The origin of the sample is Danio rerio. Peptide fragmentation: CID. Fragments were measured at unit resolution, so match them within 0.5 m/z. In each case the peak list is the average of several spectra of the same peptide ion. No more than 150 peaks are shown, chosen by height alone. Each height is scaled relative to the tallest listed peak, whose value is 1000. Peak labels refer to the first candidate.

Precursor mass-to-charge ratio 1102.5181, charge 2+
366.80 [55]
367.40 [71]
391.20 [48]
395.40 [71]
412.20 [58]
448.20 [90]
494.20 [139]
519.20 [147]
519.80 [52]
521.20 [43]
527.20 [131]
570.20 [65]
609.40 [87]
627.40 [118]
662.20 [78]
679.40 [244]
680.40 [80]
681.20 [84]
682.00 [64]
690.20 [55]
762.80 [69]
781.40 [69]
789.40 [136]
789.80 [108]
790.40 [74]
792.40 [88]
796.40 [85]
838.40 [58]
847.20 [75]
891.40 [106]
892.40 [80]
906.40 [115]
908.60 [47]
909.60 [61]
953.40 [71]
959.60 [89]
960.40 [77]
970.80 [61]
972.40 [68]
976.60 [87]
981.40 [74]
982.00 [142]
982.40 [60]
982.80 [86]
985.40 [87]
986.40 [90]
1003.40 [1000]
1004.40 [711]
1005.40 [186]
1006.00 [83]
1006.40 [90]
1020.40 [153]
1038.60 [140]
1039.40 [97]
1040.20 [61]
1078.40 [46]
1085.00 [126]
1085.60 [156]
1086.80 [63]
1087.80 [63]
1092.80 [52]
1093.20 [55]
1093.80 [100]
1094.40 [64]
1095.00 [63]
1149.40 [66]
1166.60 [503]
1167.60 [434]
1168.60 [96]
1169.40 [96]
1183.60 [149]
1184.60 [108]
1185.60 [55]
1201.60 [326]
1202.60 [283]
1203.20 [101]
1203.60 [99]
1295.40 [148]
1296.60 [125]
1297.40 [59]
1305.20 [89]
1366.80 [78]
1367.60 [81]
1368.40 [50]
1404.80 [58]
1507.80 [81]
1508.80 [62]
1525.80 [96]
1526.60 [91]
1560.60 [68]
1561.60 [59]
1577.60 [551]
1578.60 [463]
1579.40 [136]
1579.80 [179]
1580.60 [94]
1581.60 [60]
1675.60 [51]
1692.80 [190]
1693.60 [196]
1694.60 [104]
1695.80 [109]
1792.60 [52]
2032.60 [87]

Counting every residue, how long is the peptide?
Residues: 20.

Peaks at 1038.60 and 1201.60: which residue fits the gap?
For a gap of 163.00, the match is tyrosine (Y), with residue mass 163.06.

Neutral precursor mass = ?
Multiplying (m/z − 1.00728) by 2 gives a neutral mass of 2203.022 Da.

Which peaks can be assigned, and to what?
1003.40 y9, 1004.40 y9 iso1, 1577.60 y14, 1166.60 y10, 1578.60 y14 iso1, 1167.60 y10 iso1, 1201.60 b11, 1202.60 b11 iso1, 679.40 y6, 1692.80 y15, 1020.40 b10-H2O, 1183.60 b11-H2O, 1295.40 y11, 519.20 y5, 1038.60 b10, 494.20 b5-H2O, 789.40 y14^2, 1296.60 y11 iso1, 627.40 b6, 906.40 y8, 891.40 b9-H2O, 1093.80 parent-H2O^2, 1039.40 b10 iso1, 1525.80 b14, 986.40 y9-NH3, 448.20 y4, 792.40 y7, 609.40 b6-H2O, 985.40 y9-H2O, 1507.80 b14-H2O, 680.40 y6 iso1, 662.20 y6-NH3, 1366.80 y12, 981.40 y18^2, 395.40 b4-H2O, 1560.60 y14-NH3, 1149.40 y10-NH3, 909.60 b9, 1561.60 y14-NH3 iso1, 838.40 b8, 1675.60 y15-NH3, 391.20 y3

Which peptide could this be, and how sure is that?
1. ELGLVDPNAEYPNIC(+57.02)AGTDR - high